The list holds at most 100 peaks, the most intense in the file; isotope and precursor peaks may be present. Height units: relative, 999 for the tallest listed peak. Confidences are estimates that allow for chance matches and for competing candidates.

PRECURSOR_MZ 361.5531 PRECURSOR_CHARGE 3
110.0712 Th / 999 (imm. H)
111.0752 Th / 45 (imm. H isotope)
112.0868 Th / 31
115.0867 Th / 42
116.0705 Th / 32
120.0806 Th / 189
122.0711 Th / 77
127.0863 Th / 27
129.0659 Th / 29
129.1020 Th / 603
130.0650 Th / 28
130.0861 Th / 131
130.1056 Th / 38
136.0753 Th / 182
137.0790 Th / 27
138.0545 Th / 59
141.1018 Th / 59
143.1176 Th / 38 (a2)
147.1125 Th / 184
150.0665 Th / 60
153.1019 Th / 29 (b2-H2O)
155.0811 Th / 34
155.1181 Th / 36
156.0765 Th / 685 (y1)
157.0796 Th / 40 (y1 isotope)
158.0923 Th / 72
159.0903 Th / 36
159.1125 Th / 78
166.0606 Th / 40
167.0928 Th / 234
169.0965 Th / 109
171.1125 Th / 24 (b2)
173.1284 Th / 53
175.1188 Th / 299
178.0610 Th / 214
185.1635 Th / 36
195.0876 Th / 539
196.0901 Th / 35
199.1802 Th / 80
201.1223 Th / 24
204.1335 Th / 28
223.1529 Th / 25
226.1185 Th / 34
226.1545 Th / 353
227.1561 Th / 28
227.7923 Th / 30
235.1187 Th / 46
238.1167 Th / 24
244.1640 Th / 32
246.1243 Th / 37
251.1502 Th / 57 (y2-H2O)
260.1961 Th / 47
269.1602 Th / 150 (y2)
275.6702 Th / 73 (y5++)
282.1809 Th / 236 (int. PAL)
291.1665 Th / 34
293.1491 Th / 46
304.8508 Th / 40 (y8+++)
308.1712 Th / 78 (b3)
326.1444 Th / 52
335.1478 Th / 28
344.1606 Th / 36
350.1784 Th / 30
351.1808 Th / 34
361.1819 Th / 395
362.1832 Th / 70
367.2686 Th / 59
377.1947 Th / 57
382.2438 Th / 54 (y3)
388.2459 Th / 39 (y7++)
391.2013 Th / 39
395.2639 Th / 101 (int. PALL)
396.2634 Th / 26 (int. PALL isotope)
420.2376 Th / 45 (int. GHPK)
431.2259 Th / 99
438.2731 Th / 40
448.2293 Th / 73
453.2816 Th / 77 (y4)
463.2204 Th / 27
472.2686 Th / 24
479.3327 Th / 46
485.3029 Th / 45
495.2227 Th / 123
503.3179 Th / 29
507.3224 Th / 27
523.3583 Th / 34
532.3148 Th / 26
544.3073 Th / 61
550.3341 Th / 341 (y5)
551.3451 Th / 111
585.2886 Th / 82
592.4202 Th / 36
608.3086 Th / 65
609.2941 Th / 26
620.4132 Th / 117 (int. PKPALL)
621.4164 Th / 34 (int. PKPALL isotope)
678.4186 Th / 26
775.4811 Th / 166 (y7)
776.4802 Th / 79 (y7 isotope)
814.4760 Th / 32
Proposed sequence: IGHPKPALLH [firm]
Formula: C51H83N15O11; Calculated monoisotopic mass: 1081.6396 Da; Precursor error: -2.0 ppm; Explained intensity: 36%; Source protein: Tryptophan--tRNA ligase, cytoplasmic (Wars1, P32921); Residues: 331-340; Protein's organism: Mus musculus

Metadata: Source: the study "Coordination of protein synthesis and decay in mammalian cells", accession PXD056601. The biological source of the sample is Mus musculus. The sample was digested using trypsin. Instrument: Orbitrap Exploris 480; fragmentation: HCD.